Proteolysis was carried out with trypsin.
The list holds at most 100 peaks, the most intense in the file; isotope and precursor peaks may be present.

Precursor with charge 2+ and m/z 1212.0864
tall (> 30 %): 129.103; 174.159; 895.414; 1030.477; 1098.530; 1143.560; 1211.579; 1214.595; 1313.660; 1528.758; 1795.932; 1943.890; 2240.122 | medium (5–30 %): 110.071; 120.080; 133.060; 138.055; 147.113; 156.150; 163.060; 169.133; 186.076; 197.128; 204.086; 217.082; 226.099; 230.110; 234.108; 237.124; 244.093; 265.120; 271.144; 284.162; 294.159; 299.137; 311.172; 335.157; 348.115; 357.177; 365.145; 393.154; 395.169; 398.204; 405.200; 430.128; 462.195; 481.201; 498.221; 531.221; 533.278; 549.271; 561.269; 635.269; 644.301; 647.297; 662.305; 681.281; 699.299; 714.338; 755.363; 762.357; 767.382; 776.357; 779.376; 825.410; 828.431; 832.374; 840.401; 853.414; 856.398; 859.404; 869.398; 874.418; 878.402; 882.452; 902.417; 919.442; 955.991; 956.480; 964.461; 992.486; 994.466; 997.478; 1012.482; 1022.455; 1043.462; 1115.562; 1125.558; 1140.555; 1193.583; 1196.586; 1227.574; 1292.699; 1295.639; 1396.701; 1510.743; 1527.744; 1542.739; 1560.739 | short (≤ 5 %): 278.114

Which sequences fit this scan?
ENLFFNHQLAVTNPVSNYTTN (0.99)

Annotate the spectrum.
1313.660 [b(11)]; 1214.595 [b(10)]; 1528.758 [b(13)]; 1143.560 [b(9)]; 1030.477 [b(8)]; 895.414 [y(8)]; 1396.701 [b(12)-H2O]; 1510.743 [b(13)-H2O]; 902.417 [b(7)]; 234.108 [y(2)]; 1125.558 [b(9)-H2O]; 1196.586 [b(10)-H2O]; 699.299 [y(6)]; 133.060 [y(1)]; 120.080 [imm F]; 561.269 [internal-PVSNY]; 335.157 [y(3)]; 874.418 [a(7)]; 217.082 [y(2)-NH3]; 365.145 [internal-SNY]; 1115.562 [a(9)]; 398.204 [internal-NPVS]; 110.071 [imm H]; 244.093 [b(2)]; 357.177 [b(3)]; 498.221 [y(4)]; 311.172 [internal-NPV]; 681.281 [y(6)-H2O]; 284.162 [internal-PVS]

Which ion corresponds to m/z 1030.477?
The signal at m/z 1030.477 is annotated b(8): the first 8 residues (ENLFFNHQ), charge 1+.

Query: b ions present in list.
b2, b3, b7, b8, b9, b10, b11 and b13.

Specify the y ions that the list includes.
y1, y2, y3, y4, y6 and y8.

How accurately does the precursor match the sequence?
The expected m/z is 1212.0849, making the error +1.2 ppm.